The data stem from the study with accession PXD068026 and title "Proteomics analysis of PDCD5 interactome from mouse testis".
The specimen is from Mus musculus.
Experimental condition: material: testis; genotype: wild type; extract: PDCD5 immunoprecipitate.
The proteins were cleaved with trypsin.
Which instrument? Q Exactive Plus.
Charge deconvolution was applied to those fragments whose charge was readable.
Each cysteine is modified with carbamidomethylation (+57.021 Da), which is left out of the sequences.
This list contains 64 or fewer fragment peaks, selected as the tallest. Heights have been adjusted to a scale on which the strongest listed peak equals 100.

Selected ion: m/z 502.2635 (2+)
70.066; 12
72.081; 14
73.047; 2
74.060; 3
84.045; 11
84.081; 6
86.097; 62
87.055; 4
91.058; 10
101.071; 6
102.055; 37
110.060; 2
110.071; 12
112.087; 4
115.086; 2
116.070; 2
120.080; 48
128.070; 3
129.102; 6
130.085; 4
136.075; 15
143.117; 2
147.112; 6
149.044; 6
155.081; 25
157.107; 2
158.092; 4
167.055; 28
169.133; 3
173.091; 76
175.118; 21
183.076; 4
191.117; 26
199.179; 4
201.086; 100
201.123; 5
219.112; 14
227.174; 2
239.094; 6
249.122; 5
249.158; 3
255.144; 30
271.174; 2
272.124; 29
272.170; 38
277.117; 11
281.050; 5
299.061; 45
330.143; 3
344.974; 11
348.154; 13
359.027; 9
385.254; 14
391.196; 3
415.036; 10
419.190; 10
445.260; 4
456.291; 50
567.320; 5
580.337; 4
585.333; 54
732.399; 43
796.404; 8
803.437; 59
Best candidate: AEAFEAIPR
ID confidence: 99%
Modified residues: none; Elemental formula: C45H70N12O14; Calculated mass: 1002.5134 Da; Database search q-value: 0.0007; Measured neutral mass: 1002.512 Da
What each peak is:
70.066; 12 <immonium P>
72.081; 14 <?>
73.047; 2 <?>
74.060; 3 <?>
84.045; 11 <immonium E-18>
84.081; 6 <?>
86.097; 62 <immonium L/I>
87.055; 4 <?>
91.058; 10 <?>
101.071; 6 <?>
102.055; 37 <immonium E>
110.060; 2 <?>
110.071; 12 <?>
112.087; 4 <immonium R-17>
115.086; 2 <?>
116.070; 2 <?>
120.080; 48 <immonium F>
128.070; 3 <?>
129.102; 6 <?>
130.085; 4 <?>
136.075; 15 <?>
143.117; 2 <?>
147.112; 6 <?>
149.044; 6 <?>
155.081; 25 <?>
157.107; 2 <y(1)-18>
158.092; 4 <y(1)-17>
167.055; 28 <?>
169.133; 3 <?>
173.091; 76 <a(2)>
175.118; 21 <y(1)>
183.076; 4 <b(2)-18>
191.117; 26 <internal-AF-28>
199.179; 4 <?>
201.086; 100 <b(2)>
201.123; 5 <?>
219.112; 14 <internal-AF>
227.174; 2 <?>
239.094; 6 <?>
249.122; 5 <internal-FE-28>
249.158; 3 <?>
255.144; 30 <y(2)-17>
271.174; 2 <?>
272.124; 29 <b(3)>
272.170; 38 <y(2)>
277.117; 11 <internal-FE>
281.050; 5 <?>
299.061; 45 <?>
330.143; 3 <internal-EAF-18>
344.974; 11 <?>
348.154; 13 <internal-EAF>
359.027; 9 <?>
385.254; 14 <y(3)>
391.196; 3 <a(4)>
415.036; 10 <?>
419.190; 10 <b(4)>
445.260; 4 <?>
456.291; 50 <y(4)>
567.320; 5 <y(5)-18>
580.337; 4 <?>
585.333; 54 <y(5)>
732.399; 43 <y(6)>
796.404; 8 <?>
803.437; 59 <y(7)>